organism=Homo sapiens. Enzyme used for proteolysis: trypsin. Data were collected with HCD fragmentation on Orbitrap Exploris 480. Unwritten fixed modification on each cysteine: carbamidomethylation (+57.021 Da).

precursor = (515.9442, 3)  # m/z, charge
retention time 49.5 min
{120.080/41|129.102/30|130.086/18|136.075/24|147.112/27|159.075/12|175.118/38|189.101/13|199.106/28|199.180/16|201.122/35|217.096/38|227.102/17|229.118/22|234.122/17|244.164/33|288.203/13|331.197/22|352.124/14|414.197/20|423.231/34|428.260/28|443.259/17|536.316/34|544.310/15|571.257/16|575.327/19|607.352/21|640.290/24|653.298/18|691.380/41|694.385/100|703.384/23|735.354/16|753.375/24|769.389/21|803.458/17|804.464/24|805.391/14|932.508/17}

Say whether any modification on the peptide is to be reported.
None.

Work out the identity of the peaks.
175.118 y1 +R, 423.231 y3 +TF, 536.316 y4 +L, 607.352 y5 +A, 694.385 y6 +S, 414.197 b4, 640.290 b6 +PE, 753.375 b7 +L, 120.080 Imm-F

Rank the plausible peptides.
SPQTPELVSALTFR - 99%

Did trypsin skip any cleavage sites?
Missed sites: 0.

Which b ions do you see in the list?
b4, b6 and b7.

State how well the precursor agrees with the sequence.
Error in ppm: -5.9 (calculated m/z 515.9472).

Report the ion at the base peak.
The peak at m/z 694.385 belongs to y6, i.e. the last 6 residues (SALTFR), charge 1+.